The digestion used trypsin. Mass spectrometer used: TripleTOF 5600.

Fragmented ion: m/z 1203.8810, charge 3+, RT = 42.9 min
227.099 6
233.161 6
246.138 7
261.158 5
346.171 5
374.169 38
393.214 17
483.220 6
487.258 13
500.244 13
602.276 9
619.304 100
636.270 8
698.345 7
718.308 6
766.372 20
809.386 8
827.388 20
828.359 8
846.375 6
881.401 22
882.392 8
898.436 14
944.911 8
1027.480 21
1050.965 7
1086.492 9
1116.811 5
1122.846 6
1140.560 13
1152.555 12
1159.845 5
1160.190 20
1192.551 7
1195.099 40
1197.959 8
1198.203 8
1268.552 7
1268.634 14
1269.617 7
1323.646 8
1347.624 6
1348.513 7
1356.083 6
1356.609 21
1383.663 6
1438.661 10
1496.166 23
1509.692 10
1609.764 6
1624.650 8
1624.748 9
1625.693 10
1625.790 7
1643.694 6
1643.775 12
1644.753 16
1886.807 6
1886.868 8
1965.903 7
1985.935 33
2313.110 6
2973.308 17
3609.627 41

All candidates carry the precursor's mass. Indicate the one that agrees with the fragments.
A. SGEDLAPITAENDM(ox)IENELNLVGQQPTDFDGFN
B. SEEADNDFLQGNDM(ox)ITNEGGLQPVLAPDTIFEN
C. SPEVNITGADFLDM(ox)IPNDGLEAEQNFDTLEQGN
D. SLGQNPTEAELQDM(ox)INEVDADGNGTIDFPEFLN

D = SLGQNPTEAELQDM(ox)INEVDADGNGTIDFPEFLN.

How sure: confident
Marked peaks: 619.304 [y5]; 3609.627 [precursor]; 1985.935 [b18]; 881.401 [y7]; 1027.480 [b10]; 827.388 [b8]; 766.372 [y6]; 2973.308 [b28-H2O]; 393.214 [y3]; 898.436 [b9]; 1268.634 [b12]; 487.258 [internal PEFL]; 1140.560 [b11]; 500.244 [b5]; 1152.555 [y10]; 1643.775 [b15]; 1509.692 [y14]; 1438.661 [y13]; 1624.748 [y15]; 602.276 [y5-NH3]; 1886.868 [b17]; 1198.203 [precursor-NH3+++]; 809.386 [b8-H2O]; 1323.646 [y12]; 698.345 [b7]; 1383.663 [b13]; 483.220 [b5-NH3]